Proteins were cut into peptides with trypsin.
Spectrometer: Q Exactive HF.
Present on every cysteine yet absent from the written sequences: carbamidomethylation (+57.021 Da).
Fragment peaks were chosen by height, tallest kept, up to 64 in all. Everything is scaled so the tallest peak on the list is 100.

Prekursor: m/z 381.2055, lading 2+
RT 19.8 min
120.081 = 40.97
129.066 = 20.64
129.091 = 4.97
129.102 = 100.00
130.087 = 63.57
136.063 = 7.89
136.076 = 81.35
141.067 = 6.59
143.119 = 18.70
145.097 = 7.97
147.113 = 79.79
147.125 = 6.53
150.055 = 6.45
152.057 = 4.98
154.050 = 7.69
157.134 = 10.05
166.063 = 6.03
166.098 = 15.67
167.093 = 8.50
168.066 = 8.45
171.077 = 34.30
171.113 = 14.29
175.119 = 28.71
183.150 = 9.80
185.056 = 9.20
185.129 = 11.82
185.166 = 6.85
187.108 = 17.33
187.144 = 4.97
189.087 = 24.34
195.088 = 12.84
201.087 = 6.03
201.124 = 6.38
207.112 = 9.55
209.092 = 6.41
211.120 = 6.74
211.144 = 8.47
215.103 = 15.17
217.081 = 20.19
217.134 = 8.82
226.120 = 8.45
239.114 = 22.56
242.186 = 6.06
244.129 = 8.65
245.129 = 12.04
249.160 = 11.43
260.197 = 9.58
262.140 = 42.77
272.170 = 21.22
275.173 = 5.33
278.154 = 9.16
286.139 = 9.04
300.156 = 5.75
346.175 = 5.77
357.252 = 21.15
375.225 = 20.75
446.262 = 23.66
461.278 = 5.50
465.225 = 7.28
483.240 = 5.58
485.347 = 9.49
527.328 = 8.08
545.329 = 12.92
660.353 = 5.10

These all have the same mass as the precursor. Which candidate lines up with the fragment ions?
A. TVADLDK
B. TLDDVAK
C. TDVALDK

C, sequence TDVALDK.

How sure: 99%
Ion assignments:
  129.10 y1-18
  130.09 y1-17
  147.11 y1
  189.09 a2
  217.08 b2
  244.13 y2-18
  262.14 y2
  286.14 int DVA
  300.16 int ALD
  375.23 y3
  446.26 y4
  545.33 y5
  660.35 y6